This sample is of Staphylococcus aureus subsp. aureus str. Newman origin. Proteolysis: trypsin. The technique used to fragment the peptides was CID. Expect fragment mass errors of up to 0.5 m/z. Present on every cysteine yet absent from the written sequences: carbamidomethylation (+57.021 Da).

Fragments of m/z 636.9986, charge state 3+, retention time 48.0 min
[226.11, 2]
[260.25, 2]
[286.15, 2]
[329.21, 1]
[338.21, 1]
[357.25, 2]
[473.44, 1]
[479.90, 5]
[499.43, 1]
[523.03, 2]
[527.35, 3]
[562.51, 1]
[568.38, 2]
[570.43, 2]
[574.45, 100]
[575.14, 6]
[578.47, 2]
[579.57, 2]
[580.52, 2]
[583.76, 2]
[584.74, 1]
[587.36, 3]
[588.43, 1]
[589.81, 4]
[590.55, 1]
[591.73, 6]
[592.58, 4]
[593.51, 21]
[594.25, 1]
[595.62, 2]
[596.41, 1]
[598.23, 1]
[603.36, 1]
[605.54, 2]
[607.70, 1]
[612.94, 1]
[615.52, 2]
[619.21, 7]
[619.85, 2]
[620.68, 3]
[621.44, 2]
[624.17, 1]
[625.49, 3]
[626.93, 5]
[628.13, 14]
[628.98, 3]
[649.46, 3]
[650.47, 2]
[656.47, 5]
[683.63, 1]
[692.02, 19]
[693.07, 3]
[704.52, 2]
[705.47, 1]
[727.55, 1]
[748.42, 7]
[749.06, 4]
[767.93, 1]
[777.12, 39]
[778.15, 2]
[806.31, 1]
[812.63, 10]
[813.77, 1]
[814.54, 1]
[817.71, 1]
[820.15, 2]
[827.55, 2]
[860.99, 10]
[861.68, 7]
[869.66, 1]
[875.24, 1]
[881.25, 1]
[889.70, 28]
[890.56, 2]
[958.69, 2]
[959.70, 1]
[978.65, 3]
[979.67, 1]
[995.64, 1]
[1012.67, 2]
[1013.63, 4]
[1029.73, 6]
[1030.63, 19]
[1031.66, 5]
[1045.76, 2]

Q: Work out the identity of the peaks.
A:
mz,ion
479.90,y8^2
656.47,y11^2 +ESH
692.02,y12^2 +A
748.42,y13^2 +L
777.12,y14^2 +G
812.63,y15^2 +A
860.99,y16^2 +P
574.45,y16^3
889.70,y17^2 +G
357.25,b4
527.35,b6 +GL
1030.63,b11-18
593.51,b12^2 or y17^3
1031.66,b11-18 M+1

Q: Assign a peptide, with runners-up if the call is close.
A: MGPAGLAESHPHNIQITK(+8)
Certainty: 99%